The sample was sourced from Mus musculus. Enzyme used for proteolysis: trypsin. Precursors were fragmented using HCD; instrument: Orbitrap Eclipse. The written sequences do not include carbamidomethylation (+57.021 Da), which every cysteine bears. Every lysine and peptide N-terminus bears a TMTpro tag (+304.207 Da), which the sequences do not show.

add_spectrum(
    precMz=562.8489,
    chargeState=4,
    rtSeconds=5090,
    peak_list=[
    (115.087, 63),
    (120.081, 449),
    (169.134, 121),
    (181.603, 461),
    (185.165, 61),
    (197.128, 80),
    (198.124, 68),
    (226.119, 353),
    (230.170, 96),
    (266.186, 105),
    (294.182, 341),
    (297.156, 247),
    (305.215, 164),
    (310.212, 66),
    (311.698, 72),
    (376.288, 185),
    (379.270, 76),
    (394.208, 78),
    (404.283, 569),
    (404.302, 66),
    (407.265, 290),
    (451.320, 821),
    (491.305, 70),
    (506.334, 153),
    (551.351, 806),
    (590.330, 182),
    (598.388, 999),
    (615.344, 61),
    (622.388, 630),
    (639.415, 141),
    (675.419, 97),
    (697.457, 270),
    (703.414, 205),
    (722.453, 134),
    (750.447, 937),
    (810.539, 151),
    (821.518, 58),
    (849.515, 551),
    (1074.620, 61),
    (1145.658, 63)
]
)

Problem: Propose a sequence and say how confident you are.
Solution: VFAQVPQAPPVLVFK
Match probability: 99%

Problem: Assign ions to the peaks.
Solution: 120.081: imm(F) | 169.134: internal VP-CO | 197.128: internal VP | 198.124: internal PQ-CO | 226.119: internal PQ | 294.182: internal PPV | 297.156: internal PQA | 305.215: intact tag | 310.212: internal PVL | 376.288: a1 | 394.208: internal PQAP | 404.283: b1 | 407.265: internal PPVL | 451.320: y1 | 506.334: internal PPVLV | 551.351: b2 | 590.330: internal PQAPPV | 598.388: y2 | 622.388: b3 | 697.457: y3 | 722.453: a4 | 750.447: b4 | 810.539: y4 | 821.518: a5 | 849.515: b5 | 1074.620: b7 | 1145.658: b8

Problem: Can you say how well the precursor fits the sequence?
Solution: The error is +1.1 ppm, given a calculated m/z of 562.8483.

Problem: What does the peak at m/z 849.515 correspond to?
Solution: The peak at m/z 849.515 is the ion b5, which here means the first 5 residues (VFAQV), charge 1+.